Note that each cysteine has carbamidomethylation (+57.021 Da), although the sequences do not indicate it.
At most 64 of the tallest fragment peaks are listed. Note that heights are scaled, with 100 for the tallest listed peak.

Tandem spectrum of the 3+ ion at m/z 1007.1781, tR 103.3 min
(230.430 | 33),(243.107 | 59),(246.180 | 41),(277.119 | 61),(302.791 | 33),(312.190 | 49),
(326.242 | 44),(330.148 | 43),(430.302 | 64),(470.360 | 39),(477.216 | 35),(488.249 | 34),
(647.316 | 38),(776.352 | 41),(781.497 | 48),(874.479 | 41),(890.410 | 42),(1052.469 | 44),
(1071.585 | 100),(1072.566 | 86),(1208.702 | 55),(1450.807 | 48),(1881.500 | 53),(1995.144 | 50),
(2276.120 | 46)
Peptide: LPTMFGEFEAVAFENQVDNVTHIALVK
Est. probability: 90%
Other possibilities: none found
Chemical formula: C138H211N33O41S | Explained intensity: 41% | Bonds covered: 9 of 26 | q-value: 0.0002 | Source protein: Riboflavin biosynthesis protein RibBA (ribBA, A0A0K2G9V5) | Location: 216-242 | Protein's organism: Nitrospira moscoviensis
Fragment ions: 246.180 is y2 | 430.302 is y4 | 781.497 is y7 | 1208.702 is y11 | 1450.807 is y13 | 312.190 is b3 | 647.316 is b6 | 776.352 is b7 | 1052.469 is b9 | 330.148 is internal PTM | 477.216 is internal PTMF

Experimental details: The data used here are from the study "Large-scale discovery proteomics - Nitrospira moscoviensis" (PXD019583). The analysed material came from Nitrospira moscoviensis. Conditions of this sample: run type: fraction series; strain: M-1; genome: NZ_CP011801.1; material: cells; medium: NOB mineral salts medium with nitrite; setting: membrane bioreactor, steady state; extract: soluble protein fraction, high pH reversed-phase fractionated; fraction: high pH fraction 7. Proteolysis: trypsin. Instrument used: Q Exactive.